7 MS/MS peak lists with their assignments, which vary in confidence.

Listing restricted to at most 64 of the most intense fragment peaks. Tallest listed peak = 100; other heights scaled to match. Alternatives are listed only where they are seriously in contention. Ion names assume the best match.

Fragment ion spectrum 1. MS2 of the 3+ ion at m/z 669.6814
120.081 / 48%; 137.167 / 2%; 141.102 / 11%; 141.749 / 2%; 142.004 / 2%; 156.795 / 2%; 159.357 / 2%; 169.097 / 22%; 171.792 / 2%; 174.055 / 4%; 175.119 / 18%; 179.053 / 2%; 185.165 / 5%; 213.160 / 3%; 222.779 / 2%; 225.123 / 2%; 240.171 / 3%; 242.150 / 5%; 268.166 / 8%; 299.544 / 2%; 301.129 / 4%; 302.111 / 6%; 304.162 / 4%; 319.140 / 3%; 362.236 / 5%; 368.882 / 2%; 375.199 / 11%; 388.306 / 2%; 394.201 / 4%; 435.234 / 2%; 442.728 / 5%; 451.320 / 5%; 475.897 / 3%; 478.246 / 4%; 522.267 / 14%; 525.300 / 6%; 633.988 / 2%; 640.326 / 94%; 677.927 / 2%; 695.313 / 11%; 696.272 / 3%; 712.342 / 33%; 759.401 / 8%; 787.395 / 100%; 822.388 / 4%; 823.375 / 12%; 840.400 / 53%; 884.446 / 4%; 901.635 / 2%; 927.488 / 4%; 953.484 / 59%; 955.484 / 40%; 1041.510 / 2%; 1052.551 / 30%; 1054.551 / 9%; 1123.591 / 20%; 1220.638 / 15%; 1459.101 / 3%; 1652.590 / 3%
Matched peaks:
y1 +R	175.119
y2 +E	304.162
y3 +A	375.199
y4 +F	522.267
y5 +W(kyn)	712.342
y6 +Q	840.400
y7 +L	953.484
y8 +V	1052.551
y9 +A	1123.591
y10 +P	1220.638
b1 +(tmtpro)-G	362.236
b2 +Y	525.300
b3 +D	640.326
b4 +F	787.395
b5 +P	884.446
b6 +A	955.484
b7 +V	1054.551
y5-NH3	695.313
y6-H2O	822.388
y6-NH3	823.375
a4	759.401
a6	927.488
int. PA-CO	141.102
int. PA	169.097
int. VL-CO	185.165
int. VL	213.160
int. LQ	242.150
int. PAV	268.166
int. QW(kyn)	319.140
imm. F	120.081
Proposed peptide: (tmtpro)-GYDFPAVLQW(kyn)FAER (0.90)
Explained intensity: 89%

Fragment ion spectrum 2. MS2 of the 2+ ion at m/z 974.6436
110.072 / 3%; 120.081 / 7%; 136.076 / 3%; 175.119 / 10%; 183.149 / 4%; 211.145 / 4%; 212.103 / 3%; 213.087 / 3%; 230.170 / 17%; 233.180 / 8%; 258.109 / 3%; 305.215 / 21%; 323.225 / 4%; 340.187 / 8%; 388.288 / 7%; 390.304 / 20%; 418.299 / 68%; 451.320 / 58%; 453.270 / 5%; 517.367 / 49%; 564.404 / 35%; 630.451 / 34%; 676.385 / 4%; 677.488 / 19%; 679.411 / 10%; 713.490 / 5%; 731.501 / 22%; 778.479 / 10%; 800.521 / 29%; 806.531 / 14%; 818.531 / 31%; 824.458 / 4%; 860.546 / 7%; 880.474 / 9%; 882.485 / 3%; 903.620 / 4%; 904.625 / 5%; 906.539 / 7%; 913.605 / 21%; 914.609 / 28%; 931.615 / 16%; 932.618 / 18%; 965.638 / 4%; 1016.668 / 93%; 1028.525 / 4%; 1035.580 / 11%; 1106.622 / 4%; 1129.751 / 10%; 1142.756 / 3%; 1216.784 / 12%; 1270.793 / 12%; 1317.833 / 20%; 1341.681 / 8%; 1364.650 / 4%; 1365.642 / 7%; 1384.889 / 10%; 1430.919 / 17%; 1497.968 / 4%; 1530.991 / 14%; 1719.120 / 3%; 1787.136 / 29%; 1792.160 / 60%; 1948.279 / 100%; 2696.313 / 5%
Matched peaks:
y1 +K(tmtpro)	451.320
y2 +L	564.404
y3 +I	677.488
y4 +E	806.531
y6 +PL	1016.668
y7 +L	1129.751
y8 +S	1216.784
y9 +T	1317.833
y10 +L	1430.919
b1 +(tmtpro)-I	418.299
b2 +V	517.367
b3 +L	630.451
b4 +T	731.501
b5 +S	818.531
b6 +L	931.615
b9 +PLE	1270.793
b4-H2O	713.490
b5-H2O	800.521
b6-H2O	913.605
a1	390.304
a6	903.620
int. LP-CO	183.149
int. LP	211.145
int. PLE	340.187
int. LPLE	453.270
cleaved tag	305.215
a6 13C	904.625
b6-H2O 13C	914.609
b6 13C	932.618
Proposed peptide: (tmtpro)-IVLTSLPLEILK(tmtpro) picked at isotope +1 (0.99)
Explained intensity: 64%

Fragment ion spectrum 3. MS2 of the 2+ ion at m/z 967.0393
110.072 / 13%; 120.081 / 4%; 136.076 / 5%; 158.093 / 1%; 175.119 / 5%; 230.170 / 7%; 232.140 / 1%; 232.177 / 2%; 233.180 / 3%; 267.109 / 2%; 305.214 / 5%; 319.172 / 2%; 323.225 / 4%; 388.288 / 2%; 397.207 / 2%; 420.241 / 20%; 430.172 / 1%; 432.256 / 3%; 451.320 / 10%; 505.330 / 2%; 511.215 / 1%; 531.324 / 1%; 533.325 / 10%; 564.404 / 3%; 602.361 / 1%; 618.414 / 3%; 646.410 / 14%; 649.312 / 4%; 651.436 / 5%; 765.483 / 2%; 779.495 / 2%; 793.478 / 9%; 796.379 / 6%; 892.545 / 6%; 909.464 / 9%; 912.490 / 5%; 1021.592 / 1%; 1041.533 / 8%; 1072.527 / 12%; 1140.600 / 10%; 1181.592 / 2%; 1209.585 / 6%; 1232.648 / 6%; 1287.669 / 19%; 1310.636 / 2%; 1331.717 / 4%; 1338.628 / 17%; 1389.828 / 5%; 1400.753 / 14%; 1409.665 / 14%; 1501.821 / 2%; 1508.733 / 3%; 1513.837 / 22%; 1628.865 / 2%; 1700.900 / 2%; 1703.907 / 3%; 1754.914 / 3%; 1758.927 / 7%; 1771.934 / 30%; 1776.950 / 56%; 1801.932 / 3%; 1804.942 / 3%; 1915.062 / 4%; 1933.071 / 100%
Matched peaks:
y1 +R	175.119
y2 +G	232.140
y3 +S	319.172
y4 +L	432.256
y5 +V	531.324
y6 +A	602.361
y10	912.490
y11 +E	1041.533
y12 +V	1140.600
y13 +F	1287.669
y14 +L	1400.753
y15 +L	1513.837
b1 +(tmtpro)-D	420.241
b2 +L	533.325
b3 +L	646.410
b4 +F	793.478
b5 +V	892.545
b6 +E	1021.592
b9 +N(-nh3)GG	1232.648
b10 +V	1331.717
b12 +AV	1501.821
y1-NH3	158.093
a2	505.330
a3	618.414
a4	765.483
precursor	1933.071
imm. F	120.081
cleaved tag	305.214
Proposed peptide: (tmtpro)-DLLFVEN(-nh3)GGVAVLSGR (0.70) or something unlisted (0.30)

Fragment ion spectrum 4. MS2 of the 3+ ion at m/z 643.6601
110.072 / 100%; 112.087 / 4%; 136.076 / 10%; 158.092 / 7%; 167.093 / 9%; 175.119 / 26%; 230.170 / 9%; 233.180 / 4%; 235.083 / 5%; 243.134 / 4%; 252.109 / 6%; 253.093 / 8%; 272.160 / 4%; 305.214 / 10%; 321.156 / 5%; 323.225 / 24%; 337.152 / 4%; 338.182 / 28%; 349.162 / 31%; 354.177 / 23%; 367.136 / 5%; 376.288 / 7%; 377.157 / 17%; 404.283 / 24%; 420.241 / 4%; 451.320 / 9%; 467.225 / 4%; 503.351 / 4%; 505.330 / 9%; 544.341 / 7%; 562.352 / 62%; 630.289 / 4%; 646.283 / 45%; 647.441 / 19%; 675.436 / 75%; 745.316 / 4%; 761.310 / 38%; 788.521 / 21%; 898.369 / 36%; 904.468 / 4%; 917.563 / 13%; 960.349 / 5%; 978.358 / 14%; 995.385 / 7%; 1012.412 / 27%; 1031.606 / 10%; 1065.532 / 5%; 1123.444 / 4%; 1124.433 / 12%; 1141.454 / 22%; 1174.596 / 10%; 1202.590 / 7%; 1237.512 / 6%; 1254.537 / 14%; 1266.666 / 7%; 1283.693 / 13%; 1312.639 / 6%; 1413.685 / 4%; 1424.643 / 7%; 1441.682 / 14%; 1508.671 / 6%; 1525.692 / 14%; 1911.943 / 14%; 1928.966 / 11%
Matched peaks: no ion series assigned
Proposed peptide: unassigned

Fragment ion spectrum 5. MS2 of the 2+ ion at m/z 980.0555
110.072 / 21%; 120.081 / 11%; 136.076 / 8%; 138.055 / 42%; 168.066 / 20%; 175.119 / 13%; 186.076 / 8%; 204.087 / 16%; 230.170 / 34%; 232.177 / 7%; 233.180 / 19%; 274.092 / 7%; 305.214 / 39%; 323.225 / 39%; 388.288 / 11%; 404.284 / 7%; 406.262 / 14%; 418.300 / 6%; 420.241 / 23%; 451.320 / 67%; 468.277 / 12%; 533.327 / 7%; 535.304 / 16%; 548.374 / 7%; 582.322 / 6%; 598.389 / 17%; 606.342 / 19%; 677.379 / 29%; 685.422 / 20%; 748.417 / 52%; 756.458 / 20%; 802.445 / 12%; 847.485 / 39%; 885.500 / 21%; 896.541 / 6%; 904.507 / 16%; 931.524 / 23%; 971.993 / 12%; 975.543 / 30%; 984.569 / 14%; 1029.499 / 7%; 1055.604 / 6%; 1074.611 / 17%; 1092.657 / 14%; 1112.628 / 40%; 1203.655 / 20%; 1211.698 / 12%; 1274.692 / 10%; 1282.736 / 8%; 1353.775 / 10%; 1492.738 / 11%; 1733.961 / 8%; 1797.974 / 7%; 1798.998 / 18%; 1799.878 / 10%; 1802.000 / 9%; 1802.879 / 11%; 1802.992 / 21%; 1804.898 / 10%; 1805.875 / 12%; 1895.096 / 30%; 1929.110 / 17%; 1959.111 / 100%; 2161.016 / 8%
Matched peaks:
y1 +K(tmtpro)	451.320
y2 +F	598.389
y3 +S	685.422
y4 +A	756.458
y5 +E	885.500
y6 +V	984.569
y7 +A	1055.604
y8 +G	1112.628
y9 +V	1211.698
y10 +A	1282.736
y11 +A	1353.775
b1 +(tmtpro)-T	406.262
b2 +E	535.304
b3 +A	606.342
b4 +A	677.379
b5 +A	748.417
b6 +V	847.485
b7 +G	904.507
b8 +A	975.543
b9 +V	1074.611
b10 +E	1203.655
b11 +A	1274.692
precursor	1959.111
imm. F	120.081
cleaved tag	305.214
Proposed peptide: (tmtpro)-TEAAAVGAVEASFK(tmtpro) (0.99)
Explained intensity: 54%

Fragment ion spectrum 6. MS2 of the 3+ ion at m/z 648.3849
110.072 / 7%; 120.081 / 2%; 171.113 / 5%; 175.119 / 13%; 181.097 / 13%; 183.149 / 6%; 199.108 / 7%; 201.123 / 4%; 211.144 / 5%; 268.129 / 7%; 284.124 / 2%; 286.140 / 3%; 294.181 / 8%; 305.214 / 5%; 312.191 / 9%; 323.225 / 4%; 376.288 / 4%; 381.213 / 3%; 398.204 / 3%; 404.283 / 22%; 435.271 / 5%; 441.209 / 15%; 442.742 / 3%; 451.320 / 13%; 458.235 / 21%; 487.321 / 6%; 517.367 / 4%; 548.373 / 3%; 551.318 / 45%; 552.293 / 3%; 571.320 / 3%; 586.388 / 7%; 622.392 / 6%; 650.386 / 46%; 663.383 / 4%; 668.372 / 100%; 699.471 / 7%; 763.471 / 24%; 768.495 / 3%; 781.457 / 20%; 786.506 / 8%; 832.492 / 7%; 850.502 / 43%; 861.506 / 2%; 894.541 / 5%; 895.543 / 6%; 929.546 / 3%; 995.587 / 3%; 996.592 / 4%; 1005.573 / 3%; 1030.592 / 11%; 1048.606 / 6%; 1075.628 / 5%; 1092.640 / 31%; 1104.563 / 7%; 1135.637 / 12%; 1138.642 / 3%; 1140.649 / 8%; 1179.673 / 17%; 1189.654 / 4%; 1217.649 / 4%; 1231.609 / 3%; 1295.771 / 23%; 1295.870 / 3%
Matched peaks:
y1 +R	175.119
y3++ +GE	181.097
y4 +P	458.235
y5 +L	571.320
y6 +P	668.372
y7 +L	781.457
y8 +L	894.541
y9 +T	995.587
y10 +P	1092.640
y11 +S	1179.673
b1 +(tmtpro)-V	404.283
b2 +M(ox)	551.318
b3 +V	650.386
b4 +L	763.471
b5 +S	850.502
b7 +PT	1048.606
y4-NH3	441.209
b2-CH4SO	487.321
b3-CH4SO	586.388
b4-CH4SO	699.471
b5-CH4SO	786.506
b5-H2O	832.492
b6-H2O	929.546
b7-H2O	1030.592
a1	376.288
a3	622.392
int. PT-CO	171.113
int. LP-CO	183.149
int. PT	199.108
int. LS	201.123
int. LP	211.144
int. SPT-H2O	268.129
int. PGE	284.124
int. SPT	286.140
int. PTL-H2O	294.181
int. PTL	312.191
cleaved tag	305.214
y8 13C	895.543
y9 13C	996.592
Proposed peptide: (tmtpro)-VM(ox)VLSPTLLPLPGER picked at isotope +1 (0.99)
Explained intensity: 81%

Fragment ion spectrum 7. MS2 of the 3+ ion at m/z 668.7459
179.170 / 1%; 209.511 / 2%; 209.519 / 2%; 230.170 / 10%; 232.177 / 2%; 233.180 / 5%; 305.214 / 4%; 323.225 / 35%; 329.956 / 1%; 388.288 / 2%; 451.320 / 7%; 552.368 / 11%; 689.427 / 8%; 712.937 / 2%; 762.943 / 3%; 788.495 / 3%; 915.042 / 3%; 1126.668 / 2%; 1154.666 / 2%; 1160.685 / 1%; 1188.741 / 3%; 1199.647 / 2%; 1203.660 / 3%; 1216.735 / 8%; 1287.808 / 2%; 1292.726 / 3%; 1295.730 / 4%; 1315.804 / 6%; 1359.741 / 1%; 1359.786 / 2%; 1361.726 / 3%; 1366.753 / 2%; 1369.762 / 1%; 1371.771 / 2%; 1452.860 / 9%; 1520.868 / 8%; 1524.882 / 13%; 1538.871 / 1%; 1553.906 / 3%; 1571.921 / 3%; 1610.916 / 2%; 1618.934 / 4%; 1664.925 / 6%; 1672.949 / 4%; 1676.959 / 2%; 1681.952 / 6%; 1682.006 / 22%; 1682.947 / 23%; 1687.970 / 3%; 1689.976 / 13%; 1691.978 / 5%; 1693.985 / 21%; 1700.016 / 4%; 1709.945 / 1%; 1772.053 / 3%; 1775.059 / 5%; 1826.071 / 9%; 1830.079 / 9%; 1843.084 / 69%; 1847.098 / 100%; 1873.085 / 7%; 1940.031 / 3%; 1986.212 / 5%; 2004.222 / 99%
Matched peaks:
y1 +K(tmtpro)	451.320
y2 +T	552.368
y3 +H	689.427
y12	1571.921
b10	1315.804
b11 +H	1452.860
b12 +T	1553.906
a10	1287.808
precursor	2004.222
cleaved tag	305.214
Proposed peptide: K(tmtpro)VVSVSRTPGHTK(tmtpro) (0.35) or (tmtpro)-KVVSVSRTPGHTK(tmtpro) (0.10) or something unlisted (0.55)
The fragments leave the site open.

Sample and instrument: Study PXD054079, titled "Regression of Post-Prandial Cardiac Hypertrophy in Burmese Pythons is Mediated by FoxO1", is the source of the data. The origin of the sample is Python bivittatus. The protease used was trypsin. For these measurements the instrument was Q Exactive HF-X. Fragments with a clear isotope pattern were recalculated as singly charged ions.